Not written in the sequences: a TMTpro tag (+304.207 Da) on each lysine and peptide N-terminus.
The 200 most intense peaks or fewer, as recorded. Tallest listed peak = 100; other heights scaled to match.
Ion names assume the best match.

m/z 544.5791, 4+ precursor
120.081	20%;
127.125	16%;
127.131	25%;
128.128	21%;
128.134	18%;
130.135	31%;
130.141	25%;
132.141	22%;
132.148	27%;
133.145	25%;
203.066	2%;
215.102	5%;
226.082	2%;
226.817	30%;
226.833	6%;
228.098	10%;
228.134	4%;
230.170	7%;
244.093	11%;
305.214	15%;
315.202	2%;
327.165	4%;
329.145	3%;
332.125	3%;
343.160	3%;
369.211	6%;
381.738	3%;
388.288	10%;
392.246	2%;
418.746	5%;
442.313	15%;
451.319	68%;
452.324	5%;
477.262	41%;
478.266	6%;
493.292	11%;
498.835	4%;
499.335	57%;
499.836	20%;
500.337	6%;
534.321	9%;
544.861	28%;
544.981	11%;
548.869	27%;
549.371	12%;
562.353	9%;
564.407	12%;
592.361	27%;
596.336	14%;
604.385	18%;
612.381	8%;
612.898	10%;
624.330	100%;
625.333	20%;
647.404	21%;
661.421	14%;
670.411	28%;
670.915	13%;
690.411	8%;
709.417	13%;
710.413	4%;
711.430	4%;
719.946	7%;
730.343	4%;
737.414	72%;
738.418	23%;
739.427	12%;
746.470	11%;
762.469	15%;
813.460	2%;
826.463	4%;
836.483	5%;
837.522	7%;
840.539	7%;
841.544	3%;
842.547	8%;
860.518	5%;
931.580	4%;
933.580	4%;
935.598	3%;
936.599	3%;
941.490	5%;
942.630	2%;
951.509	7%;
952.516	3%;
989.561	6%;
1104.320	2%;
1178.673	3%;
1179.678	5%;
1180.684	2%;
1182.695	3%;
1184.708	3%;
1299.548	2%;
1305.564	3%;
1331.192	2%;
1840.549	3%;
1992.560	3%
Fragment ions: y(1) at 451.32, y(2)^2 at 442.31, y(3)^2 at 499.34, y(4)^2 at 548.87, y(5)^2 at 612.90, y(6)^2 at 670.41, y(7)^2 at 719.95, b(2) at 477.26, b(3) at 624.33, b(4) at 737.41, b(5) at 836.48, b(6) at 951.51, y(5)-NH3^2 at 604.39, y(7)-NH3^2 at 711.43, a(3) at 596.34, a(4) at 709.42, VN(+0.98) internal at 215.10, QV internal at 228.13, N(+0.98)Q internal at 244.09, VN(+0.98)Q internal at 343.16, immonium F at 120.08, cleaved tag at 305.21, tag reporter at 127.13, tag reporter at 127.13, tag reporter at 128.13, tag reporter at 128.13, tag reporter at 130.14, tag reporter at 130.14, tag reporter at 132.14, tag reporter at 132.15, tag reporter at 133.15, y(1) 13C at 452.32, b(2) 13C at 478.27, y(3)^2 13C at 499.84, y(3)^2 13C2 at 500.34, y(4)^2 13C at 549.37, b(3) 13C at 625.33, y(6)^2 13C at 670.92, b(4) 13C at 738.42, b(4) 13C2 at 739.43, b(6) 13C at 952.52
Possible peptides: {"GDFIVN(+0.98)QVNKK": 0.99}
PTMs: deamidation on N6 | Elemental formula: C80[13C]21H166N18[15N]6O27 | Precursor error: -0.4 ppm | Explained intensity: 69% | Cleavages seen: 9 of 10 | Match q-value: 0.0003 | From protein: Elongation factor G 2 (fusA2, Q6MP77) | Measured neutral mass: 2174.287 Da

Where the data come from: The digest was prepared with trypsin. Acquisition instrument: Orbitrap Fusion Lumos.